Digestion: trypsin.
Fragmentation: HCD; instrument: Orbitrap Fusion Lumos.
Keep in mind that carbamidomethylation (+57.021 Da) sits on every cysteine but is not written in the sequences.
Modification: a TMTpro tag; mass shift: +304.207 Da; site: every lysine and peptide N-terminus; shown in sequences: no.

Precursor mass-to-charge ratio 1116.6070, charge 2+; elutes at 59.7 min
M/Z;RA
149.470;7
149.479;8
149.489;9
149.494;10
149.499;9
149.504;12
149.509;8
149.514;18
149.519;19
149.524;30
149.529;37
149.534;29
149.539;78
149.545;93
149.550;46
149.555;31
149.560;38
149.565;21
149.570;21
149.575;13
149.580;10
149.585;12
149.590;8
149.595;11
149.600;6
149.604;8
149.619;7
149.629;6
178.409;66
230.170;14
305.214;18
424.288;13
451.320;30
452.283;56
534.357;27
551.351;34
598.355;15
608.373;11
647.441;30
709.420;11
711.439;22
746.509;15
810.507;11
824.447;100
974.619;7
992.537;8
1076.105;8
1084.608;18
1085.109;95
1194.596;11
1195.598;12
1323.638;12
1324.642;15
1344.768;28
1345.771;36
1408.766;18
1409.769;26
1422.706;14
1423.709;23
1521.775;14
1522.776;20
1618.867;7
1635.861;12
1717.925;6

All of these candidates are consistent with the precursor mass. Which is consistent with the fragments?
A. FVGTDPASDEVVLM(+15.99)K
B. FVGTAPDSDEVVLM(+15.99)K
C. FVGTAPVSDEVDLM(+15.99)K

A (FVGTDPASDEVVLM(+15.99)K).

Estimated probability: 99%
Peak identities:
451.320: y1+
598.355: y2+
711.439: y3+
810.507: y4+
1408.766: y10+
452.283: b1+
551.351: b2+
608.373: b3+
709.420: b4+
824.447: b5+
992.537: b7+
1194.596: b9+
1323.638: b10+
1422.706: b11+
1521.775: b12+
534.357: y2-CH4SO+
647.441: y3-CH4SO+
746.509: y4-CH4SO+
974.619: y6-CH4SO+
1344.768: y10-CH4SO+
424.288: a1+
1084.608: prec-CH4SO++
305.214: whole tag
1195.598: b9+ 13C
1324.642: b10+ 13C
1345.771: y10-CH4SO+ 13C
1409.769: y10+ 13C
1423.709: b11+ 13C
1522.776: b12+ 13C